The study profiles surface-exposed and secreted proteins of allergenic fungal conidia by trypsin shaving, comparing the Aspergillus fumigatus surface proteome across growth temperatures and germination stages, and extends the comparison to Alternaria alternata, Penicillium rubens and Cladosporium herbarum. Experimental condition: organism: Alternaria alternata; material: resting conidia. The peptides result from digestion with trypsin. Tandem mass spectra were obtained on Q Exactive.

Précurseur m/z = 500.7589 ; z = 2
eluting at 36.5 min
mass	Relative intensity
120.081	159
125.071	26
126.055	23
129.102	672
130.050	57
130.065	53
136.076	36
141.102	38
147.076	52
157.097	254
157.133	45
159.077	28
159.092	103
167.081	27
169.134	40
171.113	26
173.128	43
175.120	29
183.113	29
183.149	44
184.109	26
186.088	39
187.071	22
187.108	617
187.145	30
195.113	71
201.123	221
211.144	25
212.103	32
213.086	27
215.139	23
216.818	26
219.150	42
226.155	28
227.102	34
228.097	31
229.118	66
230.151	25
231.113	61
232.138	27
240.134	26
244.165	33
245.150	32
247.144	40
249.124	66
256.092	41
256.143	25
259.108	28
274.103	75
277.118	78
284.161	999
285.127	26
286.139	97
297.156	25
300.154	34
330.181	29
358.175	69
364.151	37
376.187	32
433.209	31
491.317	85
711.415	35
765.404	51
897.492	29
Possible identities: {"GVEFVANPPA": 0.90}
PTMs: none; Theoretical neutral mass: 999.5025 Da; Cleavage: one end was not made by the enzyme
Identified fragments: 120.081 imm F; 129.102 a2; 157.097 b2; 171.113 VA internal; 184.109 NP-CO internal; 186.088 AN internal; 187.108 y2; 195.113 PP internal; 201.123 VE-CO internal; 212.103 NP internal; 219.150 FV-CO internal; 229.118 VE internal; 247.144 FV internal; 249.124 EF-CO internal; 259.108 EF-H2O internal; 277.118 EF internal; 284.161 y3; 286.139 b3; 358.175 VEF-H2O internal; 376.187 VEF internal; 433.209 b4